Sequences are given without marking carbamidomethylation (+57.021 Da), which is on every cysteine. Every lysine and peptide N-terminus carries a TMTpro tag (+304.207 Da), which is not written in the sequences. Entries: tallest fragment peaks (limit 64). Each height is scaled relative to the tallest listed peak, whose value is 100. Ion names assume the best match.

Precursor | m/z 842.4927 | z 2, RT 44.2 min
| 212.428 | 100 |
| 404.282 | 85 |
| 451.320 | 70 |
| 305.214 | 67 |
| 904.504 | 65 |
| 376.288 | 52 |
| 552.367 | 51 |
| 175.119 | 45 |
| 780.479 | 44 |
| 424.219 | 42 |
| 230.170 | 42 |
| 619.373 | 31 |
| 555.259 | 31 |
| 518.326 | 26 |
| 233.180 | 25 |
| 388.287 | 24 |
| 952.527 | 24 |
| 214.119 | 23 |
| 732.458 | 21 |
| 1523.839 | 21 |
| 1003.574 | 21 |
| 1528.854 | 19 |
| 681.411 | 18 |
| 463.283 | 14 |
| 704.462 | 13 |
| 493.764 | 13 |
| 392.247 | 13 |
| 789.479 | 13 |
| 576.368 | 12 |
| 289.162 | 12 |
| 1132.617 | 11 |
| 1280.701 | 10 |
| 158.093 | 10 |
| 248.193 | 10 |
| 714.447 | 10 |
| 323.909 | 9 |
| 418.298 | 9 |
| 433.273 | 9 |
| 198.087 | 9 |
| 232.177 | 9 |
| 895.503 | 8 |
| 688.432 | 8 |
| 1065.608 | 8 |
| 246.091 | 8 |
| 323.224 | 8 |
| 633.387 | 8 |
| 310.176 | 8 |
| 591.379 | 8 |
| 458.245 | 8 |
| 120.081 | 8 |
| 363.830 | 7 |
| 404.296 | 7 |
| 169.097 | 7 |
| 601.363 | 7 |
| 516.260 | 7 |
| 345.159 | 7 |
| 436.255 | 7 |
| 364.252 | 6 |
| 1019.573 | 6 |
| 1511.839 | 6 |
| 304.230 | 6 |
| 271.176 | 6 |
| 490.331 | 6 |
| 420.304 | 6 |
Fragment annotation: 305.214: tag ion; 376.288: a1; 404.282: b1; 451.320: y1; 490.331: a2; 518.326: b2; 552.367: y2; 591.379: a3; 601.363: b3-H2O; 619.373: b3; 681.411: y3; 704.462: a4; 714.447: b4-H2O; 732.458: b4; 780.479: y4; 789.479: b5; 895.503: y5; 904.504: b6; 952.527: y6; 1003.574: b7; 1065.608: y7; 1132.617: b8; 1280.701: y9
Top hit: VNTLGDVETK (prob. 99%)
Molecular formula: C61[13C]14H128N14[15N]4O24; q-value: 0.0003; Measured neutral mass: 1682.971 Da; Order taken from the database: none

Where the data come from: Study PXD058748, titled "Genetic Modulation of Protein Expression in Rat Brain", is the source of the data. The origin of the sample is Rattus norvegicus. Sample conditions: material: whole brain. The proteins were cleaved with trypsin. Peptides were fragmented with HCD and the spectra were recorded on Orbitrap Fusion.